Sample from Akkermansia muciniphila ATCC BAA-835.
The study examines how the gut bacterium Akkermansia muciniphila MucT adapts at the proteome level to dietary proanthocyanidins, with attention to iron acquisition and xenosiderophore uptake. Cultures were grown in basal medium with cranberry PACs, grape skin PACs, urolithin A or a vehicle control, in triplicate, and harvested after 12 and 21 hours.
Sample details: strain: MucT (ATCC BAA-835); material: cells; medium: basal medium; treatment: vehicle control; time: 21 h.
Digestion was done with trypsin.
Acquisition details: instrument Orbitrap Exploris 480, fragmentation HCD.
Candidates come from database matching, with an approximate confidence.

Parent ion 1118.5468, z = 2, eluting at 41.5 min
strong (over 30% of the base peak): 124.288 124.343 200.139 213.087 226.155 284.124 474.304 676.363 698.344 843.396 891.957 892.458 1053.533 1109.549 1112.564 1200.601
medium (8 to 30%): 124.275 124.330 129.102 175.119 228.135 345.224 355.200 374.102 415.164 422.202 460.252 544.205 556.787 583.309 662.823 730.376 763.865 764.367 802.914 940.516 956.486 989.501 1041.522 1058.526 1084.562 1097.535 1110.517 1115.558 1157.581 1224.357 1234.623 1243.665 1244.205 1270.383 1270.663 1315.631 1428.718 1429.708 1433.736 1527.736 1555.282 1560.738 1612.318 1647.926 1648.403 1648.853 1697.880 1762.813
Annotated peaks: 175.119 y1+ +R | 474.304 y4+ +LVS | 676.363 y6+ +SD | 802.914 y13++ | 989.501 y16++ +PFE | 1560.738 b13+ | 1058.526 y9-NH3+ | 1157.581 y10-NH3+ | 1109.549 precursor-H2O++
Candidate: SGNPFEWMLVQRDSDLVSR (confidence 90%)
Precursor mass error: +2.1 ppm; Bonds covered: 5 of 18; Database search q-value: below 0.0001; Protein's organism: Akkermansia muciniphila; Measured neutral mass: 2235.079 Da; Order not shown by the fragments: S1-N3, P4-E6, W7-D13, S14-D15, L16-S18